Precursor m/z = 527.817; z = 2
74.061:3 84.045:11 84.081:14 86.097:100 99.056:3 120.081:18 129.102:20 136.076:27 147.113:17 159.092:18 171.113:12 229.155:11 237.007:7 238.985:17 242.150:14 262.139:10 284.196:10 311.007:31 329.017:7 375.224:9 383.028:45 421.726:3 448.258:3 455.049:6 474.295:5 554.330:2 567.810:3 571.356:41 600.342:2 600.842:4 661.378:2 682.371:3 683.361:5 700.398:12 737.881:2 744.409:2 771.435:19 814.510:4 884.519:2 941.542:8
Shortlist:
1. LGLAEPSVLR 99%
Calculated monoisotopic mass: 1053.6182 Da
Explained intensity: 43%
Bond coverage: 5 of 9
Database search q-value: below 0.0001
Organism: Mus musculus
Order not fixed by the main ion series: P6-R10
Peak annotations:
Imm-L/I 86.097
y5 571.356
y7 771.435
internal GLA 242.150
y6 700.398
b2 171.113
Imm-E-H2O 84.045
b3 284.196
y9 941.542
y5-NH3 554.330
y8 884.519

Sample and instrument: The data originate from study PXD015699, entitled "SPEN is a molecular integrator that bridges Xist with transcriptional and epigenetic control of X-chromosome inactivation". Species: Mus musculus. Recorded for this sample: material: nuclear extract; extract: GFP-trap immunoprecipitate. Digest: trypsin. The mass spectrometer used was Q Exactive HF-X, with HCD as the fragmentation method.